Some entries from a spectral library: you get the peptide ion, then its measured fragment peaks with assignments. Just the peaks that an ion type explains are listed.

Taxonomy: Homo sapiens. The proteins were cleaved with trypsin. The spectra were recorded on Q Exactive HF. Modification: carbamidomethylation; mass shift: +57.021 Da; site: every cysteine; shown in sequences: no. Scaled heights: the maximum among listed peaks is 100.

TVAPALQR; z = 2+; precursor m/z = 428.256
173.129=100 a2
175.119=26 y1
201.123=25 b2
584.357=18 y5
655.393=15 y6
292.680=9 y5++
158.092=6 y1-NH3
183.113=5 b2-H2O
141.102=5 int(AP-CO)
487.302=5 y4
169.097=5 int(AP)
112.087=4 imm R-NH3
416.263=4 y3
Match confidence: 0.99